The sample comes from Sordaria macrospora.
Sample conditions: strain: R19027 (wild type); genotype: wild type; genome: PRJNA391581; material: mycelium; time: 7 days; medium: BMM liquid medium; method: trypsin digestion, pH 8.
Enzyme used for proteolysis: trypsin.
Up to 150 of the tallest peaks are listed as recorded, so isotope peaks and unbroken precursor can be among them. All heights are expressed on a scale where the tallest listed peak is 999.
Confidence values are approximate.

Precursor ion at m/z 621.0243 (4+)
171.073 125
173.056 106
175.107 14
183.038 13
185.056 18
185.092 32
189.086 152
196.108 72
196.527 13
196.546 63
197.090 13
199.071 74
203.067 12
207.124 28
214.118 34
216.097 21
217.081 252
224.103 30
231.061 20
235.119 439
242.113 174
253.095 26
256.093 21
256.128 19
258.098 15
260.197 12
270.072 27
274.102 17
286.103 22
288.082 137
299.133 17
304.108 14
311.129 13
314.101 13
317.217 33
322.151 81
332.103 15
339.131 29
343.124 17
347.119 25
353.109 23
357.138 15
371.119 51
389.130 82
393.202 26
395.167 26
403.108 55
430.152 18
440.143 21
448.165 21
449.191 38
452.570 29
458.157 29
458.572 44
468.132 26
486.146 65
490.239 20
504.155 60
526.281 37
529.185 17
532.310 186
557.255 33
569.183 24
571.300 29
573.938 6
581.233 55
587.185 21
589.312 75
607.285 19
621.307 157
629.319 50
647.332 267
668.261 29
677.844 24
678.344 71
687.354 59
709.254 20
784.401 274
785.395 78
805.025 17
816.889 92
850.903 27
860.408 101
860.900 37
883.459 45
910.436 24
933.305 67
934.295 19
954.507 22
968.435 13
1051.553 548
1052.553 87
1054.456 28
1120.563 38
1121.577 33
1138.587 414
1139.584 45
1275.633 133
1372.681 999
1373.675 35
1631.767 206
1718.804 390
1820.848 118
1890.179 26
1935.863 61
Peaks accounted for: 260.197 y2 +LK, 317.217 y3 +G, 532.310 y5 +SQ, 647.332 y6 +D, 784.401 y7 +H, 883.459 y8 +V, 954.507 y9 +A, 1051.553 y10 +P, 526.281 y10^2, 1138.587 y11 +S, 1275.633 y12 +H, 1372.681 y13 +P, 1631.767 y16 +GSD, 1718.804 y17 +S, 910.436 y18^2 +T, 607.285 y18^3, 629.319 y6-H2O, 1120.563 y11-H2O, 677.844 y13-H2O^2, 678.344 y13-NH3^2, 850.903 y17-H2O^2, 242.113 b3-H2O, 357.138 b4-H2O, 529.185 b6-H2O, 173.056 int. DG, 185.056 int. SD-H2O, 185.092 int. SP, 189.086 int. TS, 199.071 int. TD-H2O, 203.067 int. SD, 207.124 int. PH-CO, 216.097 int. SQ, 217.081 int. TD, 231.061 int. DD, 235.119 int. PH, 253.095 int. HD, 256.093 int. TDG-H2O, 256.128 int. SPA, 274.102 int. TDG, 288.082 int. DGD, 322.151 int. PHS, 347.119 int. SGSD, 389.130 int. TDGD, 403.108 int. DGDD, 490.239 int. PHSPA, 589.312 int. PHSPAV, 1052.553 y10 iso1, 1139.584 y11 iso1, 1373.675 y13 iso1
Suggested sequence: GTTDGDDTSGSDPHSPAVHDSQGLK (near certain)
Modifications: none; Explained intensity: 73%; Bonds covered: 14 of 24; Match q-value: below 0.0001; Species: Sordaria macrospora; Measured neutral mass: 2480.068 Da